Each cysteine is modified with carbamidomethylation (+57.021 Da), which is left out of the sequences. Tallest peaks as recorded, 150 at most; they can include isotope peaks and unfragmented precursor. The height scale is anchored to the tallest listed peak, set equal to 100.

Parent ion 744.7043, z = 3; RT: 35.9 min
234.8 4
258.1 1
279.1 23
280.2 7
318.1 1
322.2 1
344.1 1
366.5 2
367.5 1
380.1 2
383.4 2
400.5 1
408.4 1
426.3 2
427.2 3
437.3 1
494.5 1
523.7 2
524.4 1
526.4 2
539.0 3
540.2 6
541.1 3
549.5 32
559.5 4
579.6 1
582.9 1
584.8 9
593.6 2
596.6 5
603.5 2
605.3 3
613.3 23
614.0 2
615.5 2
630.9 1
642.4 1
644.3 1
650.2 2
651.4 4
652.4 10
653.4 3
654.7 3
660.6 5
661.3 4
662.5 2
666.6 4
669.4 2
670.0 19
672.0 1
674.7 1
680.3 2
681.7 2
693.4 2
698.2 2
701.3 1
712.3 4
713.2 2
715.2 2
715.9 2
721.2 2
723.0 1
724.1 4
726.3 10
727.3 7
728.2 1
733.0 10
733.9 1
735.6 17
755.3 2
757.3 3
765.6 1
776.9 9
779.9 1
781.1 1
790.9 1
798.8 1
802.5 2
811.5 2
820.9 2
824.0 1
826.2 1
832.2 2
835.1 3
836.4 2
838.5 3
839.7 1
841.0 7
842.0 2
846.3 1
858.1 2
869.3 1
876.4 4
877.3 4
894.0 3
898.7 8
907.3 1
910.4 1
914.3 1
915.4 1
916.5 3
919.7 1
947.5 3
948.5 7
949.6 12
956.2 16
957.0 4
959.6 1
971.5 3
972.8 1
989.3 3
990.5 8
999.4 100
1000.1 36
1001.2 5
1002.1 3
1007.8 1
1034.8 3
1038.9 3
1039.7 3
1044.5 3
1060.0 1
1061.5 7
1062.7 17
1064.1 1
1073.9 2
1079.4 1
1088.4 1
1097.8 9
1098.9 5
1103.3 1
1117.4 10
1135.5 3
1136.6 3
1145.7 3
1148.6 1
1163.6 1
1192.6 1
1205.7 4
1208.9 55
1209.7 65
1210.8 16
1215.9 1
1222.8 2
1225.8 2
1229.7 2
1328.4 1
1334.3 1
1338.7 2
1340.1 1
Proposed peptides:
#1 SFSDDQTLLGAPQDFNIHVK (prob. 99%)
Modified residues: none | Calculated mass: 2231.0859 Da | Mass error: +2.3 ppm | Share of listed intensity explained: 34% | Cleavages seen: 12 of 19 | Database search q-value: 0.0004 | Species: Acetobacterium wieringae | Precursor neutral mass: 2231.091 Da
Ion assignments: 383.4 [y3] | 549.5 [y9(2+)] | 584.8 [y10(2+)] | 613.3 [y11(2+)] | 670.0 [y12(2+)] | 726.3 [y13(2+)] | 757.3 [y6] | 776.9 [y14(2+)] | 841.0 [y15(2+)] | 876.4 [b8-18] | 898.7 [y16(2+)] | 956.2 [y17(2+)] | 990.5 [b9-17 or y18-18(2+)] | 999.4 [y18(2+)] | 1097.8 [y9] | 1098.9 [y9 iso1] | 1117.4 [b11-18] | 1135.5 [b11]

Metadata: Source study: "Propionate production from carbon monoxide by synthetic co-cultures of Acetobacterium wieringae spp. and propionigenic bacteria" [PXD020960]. Species in the dataset: Acetobacterium wieringae and Anaerotignum neopropionicum DSM 3847. Cell pellets lysed in SDS buffer with sonication; 60 µg protein run shortly on SDS-PAGE, lane cut into four slices, reduced, alkylated, in-gel trypsin digested, C18 cleanup; nanoLC C18 reversed phase, LTQ-Orbitrap XL positive mode, data-dependent CID MS/MS, label-free quantitation. The sample: strain: Acetobacterium wieringae strain JM + Anaerotignum neopropionicum DSM 3847; material: cell pellet; treatment: carbon monoxide with 20 mM acetate; medium: basal medium with 1 mM formate, 0.1 g/L yeast extract, 20 mM acetate, CO/N2/CO2 (50:30:20) headspace; time: day 4; extract: SDS lysate, in-gel trypsin digest; fraction: gel slice 2. The digest was prepared with trypsin. Peptides were fragmented with CID. Fragments were measured at unit resolution, so match them within 0.5 m/z.